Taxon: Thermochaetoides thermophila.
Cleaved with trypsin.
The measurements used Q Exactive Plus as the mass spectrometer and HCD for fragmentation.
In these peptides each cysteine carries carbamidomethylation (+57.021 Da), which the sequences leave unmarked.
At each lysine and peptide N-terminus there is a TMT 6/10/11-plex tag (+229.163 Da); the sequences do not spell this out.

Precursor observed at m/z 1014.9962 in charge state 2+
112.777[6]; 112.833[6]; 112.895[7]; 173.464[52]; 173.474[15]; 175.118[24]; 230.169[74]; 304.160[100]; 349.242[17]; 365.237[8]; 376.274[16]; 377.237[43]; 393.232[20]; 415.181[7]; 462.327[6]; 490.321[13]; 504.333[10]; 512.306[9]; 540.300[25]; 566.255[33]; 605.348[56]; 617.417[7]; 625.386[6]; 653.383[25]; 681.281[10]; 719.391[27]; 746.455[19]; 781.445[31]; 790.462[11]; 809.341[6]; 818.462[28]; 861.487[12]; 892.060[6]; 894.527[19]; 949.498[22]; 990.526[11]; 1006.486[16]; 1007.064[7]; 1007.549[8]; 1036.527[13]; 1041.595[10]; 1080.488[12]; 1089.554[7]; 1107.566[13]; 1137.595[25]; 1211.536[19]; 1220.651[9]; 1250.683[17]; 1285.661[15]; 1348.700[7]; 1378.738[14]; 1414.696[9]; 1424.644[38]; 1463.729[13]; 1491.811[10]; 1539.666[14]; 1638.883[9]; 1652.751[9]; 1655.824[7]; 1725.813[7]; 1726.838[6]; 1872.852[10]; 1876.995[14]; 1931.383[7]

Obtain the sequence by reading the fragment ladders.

Precursor m/z = 1014.9962, charge = 2+, neutral mass = 2027.978 Da.

Reading the y ions from the C-terminus, with water plus a proton (19.018) as the start:
y1 175.118: +156.100 = R
y2 304.160: +129.042 = E
y4 566.255: +262.095 = a gap consistent with D + F, or M + M
y5 681.281: +115.026 = D
y6 809.341: +128.060 = Q
y? 1080.488: +271.147 = a gap consistent with D + R
y? 1211.536: +131.048 = M
y? 1424.644: +213.108 = a gap consistent with G + R, or N + V
y? 1539.666: +115.022 = D
y? 1652.751: +113.085 = L/I
Last y -> MH+ (whole peptide): 376.23 = F with the terminal +229.16

Beginning at a proton (1.007), read the b ions from the N-terminus:
b1 377.237: +376.230 = F with the terminal +229.16
b2 490.321: +113.084 = L/I
b3 605.348: +115.027 = D
b4 719.391: +114.043 = N
b5 818.462: +99.071 = V
b6 949.498: +131.036 = M
b7 1036.527: +87.029 = S
b8 1107.566: +71.039 = A
b9 1220.651: +113.085 = L/I
b10 1348.700: +128.049 = Q
b11 1463.729: +115.029 = D

These singly charged ions give only part of the sequence: FLDNVMSALQD[gap 262.095]ER. I and L are not distinguished.

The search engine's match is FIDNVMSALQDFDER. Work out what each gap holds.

262.095 = FD (calculated 262.095)
The peptide's calculated mass is 2027.983 Da.

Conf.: confident
Fragment annotation: 175.118 y1, 304.160 y2, 566.255 y4, 681.281 y5, 809.341 y6, 1080.488 y9, 1211.536 y10, 1424.644 y12, 1539.666 y13, 1652.751 y14, 377.237 b1, 490.321 b2, 605.348 b3, 719.391 b4, 818.462 b5, 949.498 b6, 1036.527 b7, 1107.566 b8, 1220.651 b9, 1348.700 b10, 1463.729 b11, 1089.554 b8-H2O, 349.242 a1, 462.327 a2, 790.462 a5, 1006.486 p-NH3 2+, 230.169 whole tag